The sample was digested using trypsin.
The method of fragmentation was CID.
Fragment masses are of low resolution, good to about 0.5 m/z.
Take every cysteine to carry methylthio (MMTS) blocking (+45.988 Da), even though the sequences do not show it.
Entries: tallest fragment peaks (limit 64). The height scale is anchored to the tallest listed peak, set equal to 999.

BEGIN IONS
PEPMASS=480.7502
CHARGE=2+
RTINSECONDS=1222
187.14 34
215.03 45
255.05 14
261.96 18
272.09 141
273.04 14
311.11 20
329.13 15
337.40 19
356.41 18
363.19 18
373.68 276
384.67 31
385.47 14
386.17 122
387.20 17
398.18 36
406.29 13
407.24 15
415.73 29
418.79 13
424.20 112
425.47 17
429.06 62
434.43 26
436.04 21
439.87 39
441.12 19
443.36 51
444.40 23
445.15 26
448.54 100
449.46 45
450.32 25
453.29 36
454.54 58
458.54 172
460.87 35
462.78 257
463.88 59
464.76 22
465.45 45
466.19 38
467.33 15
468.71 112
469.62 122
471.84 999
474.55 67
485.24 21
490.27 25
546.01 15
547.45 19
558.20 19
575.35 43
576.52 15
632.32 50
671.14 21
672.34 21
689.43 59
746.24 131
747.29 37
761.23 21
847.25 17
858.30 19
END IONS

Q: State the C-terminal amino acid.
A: Arginine (R).

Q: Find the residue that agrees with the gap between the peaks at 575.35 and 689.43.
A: The difference is 114.08, which corresponds to asparagine (N), residue mass 114.04.

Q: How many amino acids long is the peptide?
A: 8 amino acid residues.

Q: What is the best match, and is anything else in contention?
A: LTNM[Oxidation]VNPR
Chance of being right: 0.99

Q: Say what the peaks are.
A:
y2 +PR 272.09
y3 +N 386.17
y4 +V 485.24
y5 +M[Oxidation] 632.32
y6 +N 746.24
y6^2 373.68
y7^2 +T 424.20
b2 +LT 215.03
b5 +NM[Oxidation]V 575.35
b6 +N 689.43
b6-H2O 671.14
b6-NH3 672.34
a2 187.14
parent-H2O^2 471.84
y3 13C 387.20
b5 13C 576.52
y6 13C 747.29

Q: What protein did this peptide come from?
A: C-type LECtin (hrg-11.3, G5ECR0, Caenorhabditis elegans), residues 2064 to 2071.